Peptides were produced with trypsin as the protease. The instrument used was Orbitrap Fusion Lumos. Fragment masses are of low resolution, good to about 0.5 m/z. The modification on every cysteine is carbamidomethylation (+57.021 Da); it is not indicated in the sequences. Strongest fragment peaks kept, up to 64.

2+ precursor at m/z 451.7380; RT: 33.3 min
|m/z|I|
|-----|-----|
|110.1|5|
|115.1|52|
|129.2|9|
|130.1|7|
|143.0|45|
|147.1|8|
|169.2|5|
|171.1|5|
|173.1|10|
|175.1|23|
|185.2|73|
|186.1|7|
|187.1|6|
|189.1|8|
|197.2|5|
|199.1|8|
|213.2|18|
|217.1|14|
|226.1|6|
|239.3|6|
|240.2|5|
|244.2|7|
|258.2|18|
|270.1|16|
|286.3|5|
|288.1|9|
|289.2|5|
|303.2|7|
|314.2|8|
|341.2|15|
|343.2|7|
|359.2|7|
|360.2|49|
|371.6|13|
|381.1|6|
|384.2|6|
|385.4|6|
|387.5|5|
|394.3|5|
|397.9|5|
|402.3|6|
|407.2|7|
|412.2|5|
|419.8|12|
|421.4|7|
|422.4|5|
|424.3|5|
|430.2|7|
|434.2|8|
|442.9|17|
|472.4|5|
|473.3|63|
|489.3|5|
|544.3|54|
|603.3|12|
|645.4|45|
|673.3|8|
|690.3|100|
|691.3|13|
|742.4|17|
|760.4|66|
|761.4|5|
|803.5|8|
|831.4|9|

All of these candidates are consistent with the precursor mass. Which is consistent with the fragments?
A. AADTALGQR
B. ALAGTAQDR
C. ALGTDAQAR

Answer A: AADTALGQR. The counts of b and y ions that match are 13 for A, 5 for B and 5 for C.

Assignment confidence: very strong
Peak identities: a2 = 115.1, b2 = 143.0, y1 = 175.1, b3 = 258.2, y2 = 303.2, y6-18^2 = 314.2, b4-18 = 341.2, y3-17 = 343.2, b4 = 359.2, y3 = 360.2, y7-18^2 = 371.6, b5-18 = 412.2, b5 = 430.2, prec-18^2 = 442.9, y4 = 473.3, y5 = 544.3, y6 = 645.4, y7-18 = 742.4, y7 = 760.4, y7 isotope = 761.4, y8 = 831.4